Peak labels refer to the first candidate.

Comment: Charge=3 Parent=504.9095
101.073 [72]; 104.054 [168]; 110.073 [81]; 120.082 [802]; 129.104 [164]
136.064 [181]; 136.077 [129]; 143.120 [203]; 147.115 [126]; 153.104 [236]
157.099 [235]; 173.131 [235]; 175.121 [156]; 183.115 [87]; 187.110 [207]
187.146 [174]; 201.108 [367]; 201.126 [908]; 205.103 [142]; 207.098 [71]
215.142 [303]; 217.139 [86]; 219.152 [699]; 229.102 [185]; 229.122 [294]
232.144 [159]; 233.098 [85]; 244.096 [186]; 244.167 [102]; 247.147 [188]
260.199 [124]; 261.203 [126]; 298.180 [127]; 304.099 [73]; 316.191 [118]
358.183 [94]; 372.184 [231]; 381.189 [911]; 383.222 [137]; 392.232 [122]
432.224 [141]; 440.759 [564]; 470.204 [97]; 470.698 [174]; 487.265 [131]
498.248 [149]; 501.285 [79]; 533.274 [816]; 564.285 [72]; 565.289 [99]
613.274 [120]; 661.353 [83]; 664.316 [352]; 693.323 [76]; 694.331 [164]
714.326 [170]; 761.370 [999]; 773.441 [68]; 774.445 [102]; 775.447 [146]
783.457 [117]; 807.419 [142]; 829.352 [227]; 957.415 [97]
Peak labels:
175.12 → y1 +R
383.22 → y3 +HA
498.25 → y4 +D
613.27 → y5 +N(deam)
714.33 → y6 +T
829.35 → y7 +D
957.42 → y8 +Q
229.12 → b2 +DL
470.20 → y8-H2O^2
470.70 → y8-NH3^2
201.13 → a2
101.07 → Imm-Q
110.07 → Imm-H
Sequences that fit:
#1 DLLDVQDTN(deam)DHAR: very high
Mods: deamidation on N9 | Elemental formula: C61H97N19O26 | Calculated mass: 1511.6852 Da | Error: +14.2 ppm | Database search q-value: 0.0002 | Order not fixed by the main ion series: D1-L2, L3-V5, H11-A12

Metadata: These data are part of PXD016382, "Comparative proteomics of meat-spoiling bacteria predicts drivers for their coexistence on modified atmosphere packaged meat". The sample: material: bacterial cells; medium: meat simulation medium; time: exponential growth phase. Proteolysis was carried out with trypsin. Data were collected with HCD fragmentation on Q Exactive HF-X.